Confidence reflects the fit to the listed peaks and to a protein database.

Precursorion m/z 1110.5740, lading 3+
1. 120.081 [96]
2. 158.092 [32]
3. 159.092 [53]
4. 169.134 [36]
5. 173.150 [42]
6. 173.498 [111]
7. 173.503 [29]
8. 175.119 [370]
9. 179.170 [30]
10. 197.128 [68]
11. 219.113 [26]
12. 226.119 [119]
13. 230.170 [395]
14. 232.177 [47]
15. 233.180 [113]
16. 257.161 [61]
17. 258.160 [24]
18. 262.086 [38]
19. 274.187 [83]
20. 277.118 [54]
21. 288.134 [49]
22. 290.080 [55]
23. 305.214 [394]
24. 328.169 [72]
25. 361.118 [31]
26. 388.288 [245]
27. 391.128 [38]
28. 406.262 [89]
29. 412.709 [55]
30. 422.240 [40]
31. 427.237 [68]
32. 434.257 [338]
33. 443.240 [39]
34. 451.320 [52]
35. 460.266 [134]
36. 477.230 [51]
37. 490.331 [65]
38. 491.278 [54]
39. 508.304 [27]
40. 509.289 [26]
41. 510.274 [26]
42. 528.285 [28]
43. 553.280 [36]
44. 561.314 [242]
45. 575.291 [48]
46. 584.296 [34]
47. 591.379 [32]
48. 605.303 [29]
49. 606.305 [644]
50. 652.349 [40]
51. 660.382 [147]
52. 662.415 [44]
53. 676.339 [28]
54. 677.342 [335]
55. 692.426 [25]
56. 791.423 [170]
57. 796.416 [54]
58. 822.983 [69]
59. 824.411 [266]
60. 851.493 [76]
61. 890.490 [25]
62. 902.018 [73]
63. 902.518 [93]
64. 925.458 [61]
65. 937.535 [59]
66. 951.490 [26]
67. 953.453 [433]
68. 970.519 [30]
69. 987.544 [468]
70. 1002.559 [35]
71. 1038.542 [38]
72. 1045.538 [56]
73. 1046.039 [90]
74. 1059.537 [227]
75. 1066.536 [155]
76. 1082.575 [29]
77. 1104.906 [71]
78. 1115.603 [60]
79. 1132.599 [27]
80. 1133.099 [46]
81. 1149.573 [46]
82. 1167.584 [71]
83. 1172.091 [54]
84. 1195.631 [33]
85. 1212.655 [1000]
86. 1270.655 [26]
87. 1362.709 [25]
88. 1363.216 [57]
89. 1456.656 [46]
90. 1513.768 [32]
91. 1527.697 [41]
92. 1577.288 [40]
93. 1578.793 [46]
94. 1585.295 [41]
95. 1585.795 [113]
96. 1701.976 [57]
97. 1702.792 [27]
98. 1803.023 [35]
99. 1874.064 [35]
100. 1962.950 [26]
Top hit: (+304.21)-EGDAFELTC(+57.02)EATGK(+304.21)PQPVMVTWVR (99%)
PTMs: a TMTpro tag on the N-terminus, carbamidomethylation on C9 and a TMTpro tag on K14
Monoisotopic mass: 3328.7081 Da
Precursor error: -2.4 ppm
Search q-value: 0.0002
Organism: Rattus norvegicus
Observed mass: 3328.700 Da
Order not shown by the fragments: C9-E10
Fragment ions: y10 at 1212.655 | b3 at 606.305 | y8 at 987.544 | b6 at 953.453 | tag ion at 305.214 | y1 at 175.119 | b1 at 434.257 | b4 at 677.342 | b5 at 824.411 | y4 at 561.314 | b14²⁺ at 1059.537 | y6 at 791.423 | b7 at 1066.536 | y5 at 660.382 | y3 at 460.266 | int(PQ) at 226.119 | imm(F) at 120.081 | y13²⁺ isotope at 902.518 | a1 at 406.262 | y2 at 274.187 | y12²⁺ at 851.493 | y13²⁺ at 902.018 | int(PVM) at 328.169 | b8 at 1167.584 | parent-NH3³⁺ at 1104.906 | y11²⁺ at 822.983 | int(PVMV) at 427.237 | int(PV) at 197.128 | int(GK(+304.21)) at 490.331 | a6 at 925.458 | y2-NH3 at 257.161 | y9 at 1115.603 | y14²⁺ at 937.535 | y12 at 1701.976 | y21²⁺ isotope at 1363.216 | int(C(+57.02)E) at 290.080 | b16²⁺ at 1172.091 | int(FE) at 277.118 | b2 at 491.278 | a5 at 796.416 | imm(W) at 159.092 | int(TW) at 288.134 | b8-H2O at 1149.573 | y17²⁺ isotope at 1133.099 | b10 at 1456.656 | int(ATGK(+304.21)) at 662.415 | b11 at 1527.697 | int(PQPV) at 422.240 | int(PQPVMV) at 652.349 | y3-NH3 at 443.240 | a7 at 1038.542 | int(TC(+57.02)) at 262.086 | int(TC(+57.02)E) at 391.128 | int(PV-CO) at 169.134 | int(PQPVM) at 553.280 | y13 at 1803.023 | y14 at 1874.064 | y10-NH3 at 1195.631 | y1-NH3 at 158.092 | int(TGK(+304.21)) at 591.379 | int(C(+57.02)EA) at 361.118 | y8-NH3 at 970.519 | int(PVMVT) at 528.285 | y17²⁺ at 1132.599 | int(AF) at 219.113 | y21²⁺ at 1362.709 | y7 at 890.490

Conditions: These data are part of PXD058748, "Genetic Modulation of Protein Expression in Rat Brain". The sample was prepared from Rattus norvegicus. Recorded for this sample: material: whole brain. Proteolysis was carried out with trypsin. Note that the data were acquired on Orbitrap Fusion with HCD fragmentation.